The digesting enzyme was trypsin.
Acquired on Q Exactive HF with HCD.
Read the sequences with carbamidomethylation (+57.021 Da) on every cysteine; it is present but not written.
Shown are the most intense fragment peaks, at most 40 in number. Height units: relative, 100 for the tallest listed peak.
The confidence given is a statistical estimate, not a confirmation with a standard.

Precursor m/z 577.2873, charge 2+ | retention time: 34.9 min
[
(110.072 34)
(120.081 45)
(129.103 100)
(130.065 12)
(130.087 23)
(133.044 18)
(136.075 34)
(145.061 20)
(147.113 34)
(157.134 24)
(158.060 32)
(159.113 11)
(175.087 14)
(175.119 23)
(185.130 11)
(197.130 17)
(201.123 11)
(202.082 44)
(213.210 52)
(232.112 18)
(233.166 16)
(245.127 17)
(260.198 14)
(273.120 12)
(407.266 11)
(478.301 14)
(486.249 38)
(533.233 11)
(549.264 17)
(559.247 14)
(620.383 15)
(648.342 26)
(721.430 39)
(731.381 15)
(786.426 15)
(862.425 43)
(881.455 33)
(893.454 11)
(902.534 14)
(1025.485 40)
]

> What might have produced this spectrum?
SGGACTAAAFLK
Estimated probability: 99%

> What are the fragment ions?
m/z 120.081: Imm-F
m/z 129.103: y_1-H2O
m/z 130.087: y_1-NH3
m/z 133.044: Imm-C(cam)
m/z 145.061: b_2
m/z 147.113: y_1
m/z 202.082: b_3
m/z 245.127: a_4
m/z 260.198: y_2
m/z 273.120: b_4
m/z 407.266: y_3
m/z 478.301: y_4
m/z 620.383: y_6
m/z 721.430: y_7
m/z 881.455: y_8

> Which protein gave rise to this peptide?
Cytosol aminopeptidase (lap3, A2BIC6), residues 457 to 468.

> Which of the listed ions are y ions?
y1, y2, y3, y4, y6, y7 and y8.

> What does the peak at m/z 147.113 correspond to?
The peak at m/z 147.113 is assigned to y_1, which represents the last residue (K), charge 1+.